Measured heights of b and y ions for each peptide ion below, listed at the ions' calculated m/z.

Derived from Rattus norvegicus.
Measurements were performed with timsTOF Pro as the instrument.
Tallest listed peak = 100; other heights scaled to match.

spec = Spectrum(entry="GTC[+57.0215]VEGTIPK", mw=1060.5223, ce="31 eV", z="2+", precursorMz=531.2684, peaks={
    244.166: (68, "y2"),
    319.107: (100, "b3"),
    418.175: (54, "b4"),
    515.319: (85, "y5"),
    547.218: (94, "b5"),
    644.361: (78, "y6"),
    705.287: (39, "b7"),
    743.430: (69, "y7"),
    903.460: (57, "y8")
})

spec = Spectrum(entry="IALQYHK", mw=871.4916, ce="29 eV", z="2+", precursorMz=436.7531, peaks={
    284.172: (38, "y2"),
    298.213: (10, "b3"),
    447.235: (73, "y3"),
    575.294: (49, "y4"),
    589.334: (8, "b5"),
    688.378: (94, "y5"),
    759.415: (100, "y6")
})

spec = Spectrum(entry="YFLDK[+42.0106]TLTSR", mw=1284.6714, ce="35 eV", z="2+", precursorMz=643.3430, peaks={
    262.151: (23, "y2"),
    311.139: (45, "b2"),
    363.199: (35, "y3"),
    424.223: (40, "b3"),
    476.283: (24, "y4"),
    539.250: (40, "b4"),
    577.330: (65, "y5"),
    709.356: (21, "b5"),
    747.436: (70, "y6"),
    810.403: (25, "b6"),
    862.463: (84, "y7"),
    975.547: (100, "y8"),
    1122.615: (33, "y9")
})

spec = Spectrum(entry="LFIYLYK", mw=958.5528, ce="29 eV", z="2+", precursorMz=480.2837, peaks={
    310.176: (98, "y2"),
    423.260: (100, "y3"),
    586.324: (49, "y4"),
    699.408: (69, "y5"),
    846.476: (91, "y6")
})

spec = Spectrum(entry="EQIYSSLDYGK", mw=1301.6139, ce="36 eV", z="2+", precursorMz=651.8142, peaks={
    367.198: (25, "y3"),
    371.193: (39, "b3"),
    482.225: (67, "y4"),
    682.341: (42, "y6"),
    769.373: (65, "y7"),
    932.436: (100, "y8")
})

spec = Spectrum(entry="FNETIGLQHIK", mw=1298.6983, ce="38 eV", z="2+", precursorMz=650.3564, peaks={
    260.197: (100, "y2"),
    262.119: (44, "b2"),
    391.161: (50, "b3"),
    492.209: (36, "b4"),
    638.398: (49, "y5"),
    662.314: (42, "b6"),
    695.420: (58, "y6"),
    808.504: (38, "y7"),
    909.552: (56, "y8"),
    1038.594: (47, "y9")
})

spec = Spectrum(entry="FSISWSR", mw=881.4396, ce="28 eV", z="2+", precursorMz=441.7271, peaks={
    235.108: (20, "b2"),
    262.151: (13, "y2"),
    435.224: (12, "b4"),
    448.230: (21, "y3"),
    535.262: (99, "y4"),
    648.346: (61, "y5"),
    735.378: (100, "y6")
})

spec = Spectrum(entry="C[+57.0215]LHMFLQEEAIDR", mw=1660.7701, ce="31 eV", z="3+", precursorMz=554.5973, peaks={
    290.146: (36, "y2"),
    401.691: (67, "b6++"),
    403.230: (36, "y3"),
    411.181: (63, "b3"),
    465.720: (60, "b7++"),
    474.267: (86, "y4"),
    530.241: (100, "b8++"),
    542.221: (23, "b4"),
    603.310: (68, "y5"),
    689.290: (42, "b5"),
    732.352: (100, "y6"),
    802.374: (84, "b6"),
    860.411: (17, "y7"),
    930.432: (72, "b7"),
    1120.563: (39, "y9")
})

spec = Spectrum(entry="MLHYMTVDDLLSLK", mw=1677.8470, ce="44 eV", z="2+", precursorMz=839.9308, peaks={
    260.197: (19, "y2"),
    347.229: (77, "y3"),
    382.191: (23, "b3"),
    460.313: (46, "y4"),
    545.254: (100, "b4"),
    676.295: (61, "b5"),
    688.424: (62, "y6"),
    777.342: (37, "b6"),
    803.451: (68, "y7"),
    876.411: (60, "b7"),
    902.519: (39, "y8"),
    1003.567: (71, "y9"),
    1106.464: (39, "b9"),
    1134.608: (39, "y10"),
    1219.549: (19, "b10"),
    1297.671: (62, "y11"),
    1419.665: (40, "b12")
})

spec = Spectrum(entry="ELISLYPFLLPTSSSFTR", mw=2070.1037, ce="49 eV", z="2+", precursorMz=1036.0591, peaks={
    443.250: (100, "b4"),
    556.334: (55, "b5"),
    684.331: (48, "y6"),
    719.397: (11, "b6"),
    882.432: (55, "y8"),
    963.519: (32, "b8"),
    1189.687: (50, "b10"),
    1255.668: (22, "y11"),
    1352.721: (77, "y12"),
    1515.784: (29, "y13")
})